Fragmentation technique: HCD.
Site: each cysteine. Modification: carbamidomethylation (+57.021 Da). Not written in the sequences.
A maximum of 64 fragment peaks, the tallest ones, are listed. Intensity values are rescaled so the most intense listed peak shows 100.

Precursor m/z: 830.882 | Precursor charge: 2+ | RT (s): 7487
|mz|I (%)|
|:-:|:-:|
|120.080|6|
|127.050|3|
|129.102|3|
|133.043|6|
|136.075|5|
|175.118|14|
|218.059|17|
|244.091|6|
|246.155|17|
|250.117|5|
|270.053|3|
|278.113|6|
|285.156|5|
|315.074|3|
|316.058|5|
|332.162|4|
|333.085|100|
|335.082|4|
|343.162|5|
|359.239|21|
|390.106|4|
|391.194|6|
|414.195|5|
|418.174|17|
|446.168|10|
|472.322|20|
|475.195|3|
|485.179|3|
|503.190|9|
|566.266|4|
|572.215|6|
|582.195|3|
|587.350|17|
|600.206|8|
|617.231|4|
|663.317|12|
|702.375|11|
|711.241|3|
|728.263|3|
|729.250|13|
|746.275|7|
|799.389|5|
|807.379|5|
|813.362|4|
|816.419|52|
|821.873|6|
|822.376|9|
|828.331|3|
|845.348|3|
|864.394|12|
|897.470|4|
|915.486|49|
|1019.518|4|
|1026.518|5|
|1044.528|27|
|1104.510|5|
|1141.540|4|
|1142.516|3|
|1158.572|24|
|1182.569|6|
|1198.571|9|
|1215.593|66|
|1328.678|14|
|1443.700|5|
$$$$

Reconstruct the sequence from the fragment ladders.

The uncharged mass of the precursor at m/z 830.882 (2+) is 1659.749 Da.

y ladder from the C-terminus, baseline water + proton = 19.018:
y1 175.118: +156.100 = R
y2 246.155: +71.037 = A
y3 359.239: +113.084 = L/I
y4 472.322: +113.083 = L/I
y5 587.350: +115.028 = D
y6 702.375: +115.025 = D
y7 816.419: +114.044 = N
y8 915.486: +99.067 = V
y9 1044.528: +129.042 = E
y10 1158.572: +114.044 = N
y11 1215.593: +57.021 = G
y12 1328.678: +113.085 = L/I
y13 1443.700: +115.022 = D
Between the last y ion and the whole peptide (MH+): 217.06 = a gap that fits C(+57.02) + G (order open)

Beginning at a proton (1.007), read the b ions from the N-terminus:
b2 218.059: +217.052 = a gap that fits C(+57.02) + G (order open)
b3 333.085: +115.026 = D
b4 446.168: +113.083 = L/I
b5 503.190: +57.022 = G
b6 617.231: +114.041 = N
b7 746.275: +129.044 = E
b8 845.348: +99.073 = V

What the steps support is {217.052}DLGNEVNDDLLAR; they leave the rest open. Mass does not tell L from I, so L stands for either.

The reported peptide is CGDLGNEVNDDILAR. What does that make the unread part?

The gap of 217.052 is C[Carbamidomethyl]G, calculated 217.052.
The whole peptide comes to 1659.752 Da, against 1659.749 measured.

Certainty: 99%
Assignments: 133.043: a1, 175.118: y1, 218.059: b2, 244.091: internal-NE, 246.155: y2, 285.156: internal-LGN, 315.074: b3-H2O, 333.085: b3, 343.162: internal-NEV, 359.239: y3, 414.195: internal-LGNE, 418.174: a4, 446.168: b4, 472.322: y4, 475.195: a5, 485.179: b5-H2O, 503.190: b5, 587.350: y5, 600.206: b6-NH3, 617.231: b6, 702.375: y6, 728.263: b7-H2O, 729.250: b7-NH3, 746.275: b7, 799.389: y7-NH3, 816.419: y7, 821.873: precursor-H2O^2+, 822.376: precursor-H2O^2+ 13C, 845.348: b8, 897.470: y8-H2O, 915.486: y8, 1026.518: y9-H2O, 1044.528: y9, 1141.540: y10-NH3, 1158.572: y10, 1198.571: y11-NH3, 1215.593: y11, 1328.678: y12, 1443.700: y13